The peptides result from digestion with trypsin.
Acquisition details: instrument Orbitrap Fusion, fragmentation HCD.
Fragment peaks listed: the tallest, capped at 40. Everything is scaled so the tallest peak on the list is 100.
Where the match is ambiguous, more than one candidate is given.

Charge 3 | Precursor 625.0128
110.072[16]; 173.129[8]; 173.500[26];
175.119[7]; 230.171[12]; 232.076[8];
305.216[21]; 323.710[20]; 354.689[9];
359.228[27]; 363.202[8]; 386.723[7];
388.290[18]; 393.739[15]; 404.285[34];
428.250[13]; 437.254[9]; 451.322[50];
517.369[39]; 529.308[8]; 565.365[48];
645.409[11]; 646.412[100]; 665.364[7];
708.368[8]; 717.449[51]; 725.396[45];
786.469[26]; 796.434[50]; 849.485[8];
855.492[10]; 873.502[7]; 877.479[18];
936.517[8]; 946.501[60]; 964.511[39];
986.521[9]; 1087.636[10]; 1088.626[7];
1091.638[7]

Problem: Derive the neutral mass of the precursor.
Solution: 1872.017 Da, from (m/z − 1.00728) × 3.

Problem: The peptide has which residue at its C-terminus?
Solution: K = lysine.

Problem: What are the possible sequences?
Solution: [TMTpro]-VLEAC[Carbamidomethyl]SIAC[Carbamidomethyl]NK[TMTpro]
Est. probability: 0.99

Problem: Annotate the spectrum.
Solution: 232.076 [int(AC[Carbamidomethyl])], 305.216 [whole tag], 354.689 [y3-NH3++], 363.202 [y3++], 404.285 [b1], 451.322 [y1], 517.369 [b2], 565.365 [y2], 646.412 [b3], 708.368 [y3-NH3], 717.449 [b4], 725.396 [y3], 796.434 [y4], 849.485 [a5], 877.479 [b5], 936.517 [a6], 946.501 [b6-H2O], 964.511 [b6]

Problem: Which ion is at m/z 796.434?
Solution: The peak at m/z 796.434 comes from y4, that is, the last 4 residues (ACNK), charge 1+.

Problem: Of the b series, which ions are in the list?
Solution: b1, b2, b3, b4, b5 and b6.

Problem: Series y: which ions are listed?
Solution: y1, y2, y3 and y4.

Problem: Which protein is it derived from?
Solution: Serine hydroxymethyltransferase, cytosolic (Shmt1, P50431), residues 370 to 380.